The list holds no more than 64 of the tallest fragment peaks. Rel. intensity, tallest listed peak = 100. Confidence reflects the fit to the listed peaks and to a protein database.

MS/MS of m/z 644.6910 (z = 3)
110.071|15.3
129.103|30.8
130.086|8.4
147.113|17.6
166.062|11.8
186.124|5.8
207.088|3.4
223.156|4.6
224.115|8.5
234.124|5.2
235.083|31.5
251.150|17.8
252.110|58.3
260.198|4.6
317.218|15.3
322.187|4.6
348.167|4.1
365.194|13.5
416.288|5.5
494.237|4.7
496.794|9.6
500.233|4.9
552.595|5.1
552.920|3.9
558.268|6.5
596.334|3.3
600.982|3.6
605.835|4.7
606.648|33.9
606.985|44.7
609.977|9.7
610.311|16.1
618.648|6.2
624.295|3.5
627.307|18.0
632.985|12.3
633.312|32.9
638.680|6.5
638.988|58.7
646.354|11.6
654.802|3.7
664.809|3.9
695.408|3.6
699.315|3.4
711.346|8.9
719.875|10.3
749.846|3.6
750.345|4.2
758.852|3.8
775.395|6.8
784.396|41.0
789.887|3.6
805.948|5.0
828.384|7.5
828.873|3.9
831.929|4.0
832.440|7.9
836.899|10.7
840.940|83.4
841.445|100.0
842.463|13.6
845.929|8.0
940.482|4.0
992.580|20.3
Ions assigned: H immonium at 110.07, y1-H2O at 129.10, y1-NH3 at 130.09, y1 at 147.11, a2 at 223.16, b2 at 251.15, b3 at 322.19, y9^2 at 496.79, y5 at 596.33, precursor-H2O^3 at 638.68, y6 at 695.41, y16^2 at 805.95, y17-H2O^2 at 832.44, y17^2 at 841.45, b10 at 940.48, y9 at 992.58
Potential peptides:
1) IHASSGTTGKPTVVGYTKK 90%
Theoretical neutral mass: 1931.0476 Da; Bond coverage: 6 of 18; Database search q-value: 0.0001; Source protein: Coenzyme F390 synthetase (ftsA-2, Q6M0V8); Taxon: Methanococcus maripaludis; Order not fixed by the main ion series: I1-H2, S4-K10, P11-V13, G15-K18
Likely also present: NHLENNPRDTHSTVGLK [z=3] - b2 at 252.11, y2 at 260.20, y3 at 317.22, b3 at 365.19, y4 at 416.29, b4 at 494.24

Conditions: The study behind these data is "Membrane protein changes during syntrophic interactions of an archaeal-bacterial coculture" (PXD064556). Species in the dataset: Nitratidesulfovibrio vulgaris str. Hildenborough and Methanococcus maripaludis S2. The sample: treatment: monoculture; material: whole cells; medium: CCMA medium, anaerobic, 37 °C; time: stationary phase. The protease used was trypsin. Instrument and fragmentation method: Orbitrap Exploris 480, HCD.